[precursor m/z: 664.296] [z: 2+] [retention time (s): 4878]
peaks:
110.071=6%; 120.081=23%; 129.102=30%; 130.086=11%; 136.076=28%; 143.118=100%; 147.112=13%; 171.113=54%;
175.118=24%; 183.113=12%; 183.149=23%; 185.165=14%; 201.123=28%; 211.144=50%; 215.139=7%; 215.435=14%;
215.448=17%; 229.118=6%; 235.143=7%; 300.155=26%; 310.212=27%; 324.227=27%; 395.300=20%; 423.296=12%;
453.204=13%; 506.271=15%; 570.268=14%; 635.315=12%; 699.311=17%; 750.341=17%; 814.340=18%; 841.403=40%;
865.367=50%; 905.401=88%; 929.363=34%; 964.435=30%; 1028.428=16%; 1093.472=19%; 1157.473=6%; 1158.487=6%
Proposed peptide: GIEVDDETFM(ox)R
ID confidence: 99%
Mods: oxidation on M10
Monoisotopic mass: 1326.5762 Da
Intensity explained: 49%
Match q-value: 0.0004
Residues the ladder does not order: G1-I2, T8-M10
Fragment assignments:
- y1, 175.118
- y4, 570.268
- y5, 699.311
- y6, 814.340
- y7, 929.363
- y8, 1028.428
- y9, 1157.473
- b2, 171.113
- b3, 300.155
- y4-CH4SO, 506.271
- y5-CH4SO, 635.315
- y6-CH4SO, 750.341
- y7-CH4SO, 865.367
- y8-CH4SO, 964.435
- y9-CH4SO, 1093.472
- a2, 143.118
- F immonium, 120.081

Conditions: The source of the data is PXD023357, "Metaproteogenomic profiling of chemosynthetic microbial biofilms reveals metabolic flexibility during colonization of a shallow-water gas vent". Proteins extracted in Laemmli buffer with DTT, sonication, 95 °C, then urea; SDS-PAGE in-gel tryptic digest; label-free nanoLC-MS/MS on C18 with Q Exactive HF, data-dependent top-20 HCD; X!Tandem search against metagenomes. Proteins were subjected to digestion with trypsin.